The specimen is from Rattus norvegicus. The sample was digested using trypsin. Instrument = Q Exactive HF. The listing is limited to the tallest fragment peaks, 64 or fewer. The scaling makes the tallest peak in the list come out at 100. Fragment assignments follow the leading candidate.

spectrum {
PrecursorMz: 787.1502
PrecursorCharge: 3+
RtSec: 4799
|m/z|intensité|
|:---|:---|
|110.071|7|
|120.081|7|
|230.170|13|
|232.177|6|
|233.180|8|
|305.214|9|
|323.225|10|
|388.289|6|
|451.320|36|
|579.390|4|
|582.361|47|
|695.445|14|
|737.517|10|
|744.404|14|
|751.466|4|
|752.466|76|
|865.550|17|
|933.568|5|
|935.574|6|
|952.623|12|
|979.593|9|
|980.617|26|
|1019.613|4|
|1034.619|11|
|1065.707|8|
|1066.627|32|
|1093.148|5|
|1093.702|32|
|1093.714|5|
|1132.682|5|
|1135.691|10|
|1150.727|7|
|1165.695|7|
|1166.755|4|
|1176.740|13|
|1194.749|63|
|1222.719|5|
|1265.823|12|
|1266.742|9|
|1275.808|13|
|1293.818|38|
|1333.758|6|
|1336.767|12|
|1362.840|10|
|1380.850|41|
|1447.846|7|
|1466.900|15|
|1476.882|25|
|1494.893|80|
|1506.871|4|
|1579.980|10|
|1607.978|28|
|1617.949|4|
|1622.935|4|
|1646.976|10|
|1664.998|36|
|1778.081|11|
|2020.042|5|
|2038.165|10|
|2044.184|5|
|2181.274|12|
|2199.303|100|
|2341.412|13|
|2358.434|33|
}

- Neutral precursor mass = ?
  2358.429 Da, which is the difference m/z − 1.00728 multiplied by 3.

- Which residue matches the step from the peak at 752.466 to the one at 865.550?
  Observed 113.084, residue mass 113.084, matched to leucine or isoleucine (L/I).

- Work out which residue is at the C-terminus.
  Lysine (K)

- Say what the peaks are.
  305.21 = tag ion, 451.32 = y1, 582.36 = y2, 695.45 = y3, 737.52 = b1, 752.47 = y4, 865.55 = y5, 952.62 = a3, 979.59 = y6, 980.62 = b3, 1065.71 = a4, 1066.63 = y7, 1093.70 = b4, 1165.70 = y8, 1166.76 = a5, 1176.74 = b5-H2O, 1194.75 = b5, 1265.82 = a6, 1266.74 = y9, 1275.81 = b6-H2O, 1293.82 = b6, 1362.84 = b7-H2O, 1380.85 = b7, 1466.90 = a8, 1476.88 = b8-H2O, 1494.89 = b8, 1579.98 = a9, 1607.98 = b9, 1622.94 = y12, 1646.98 = b10-H2O, 1665.00 = b10, 1778.08 = b11

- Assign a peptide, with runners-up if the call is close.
  (+304.21)-K(+304.21)GWLTVSNIGIMK(+304.21) - 99%

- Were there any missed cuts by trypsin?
  1 in total, after K1.

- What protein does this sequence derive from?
  Dynamin-3 (Dnm3, Q08877), residues 529 to 541.

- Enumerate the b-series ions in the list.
  b1, b3, b4, b5, b6, b7, b8, b9, b10 and b11.

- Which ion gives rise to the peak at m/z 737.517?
  The ion observed at m/z 737.517 is b1. It represents the first residue (K), charge 1+.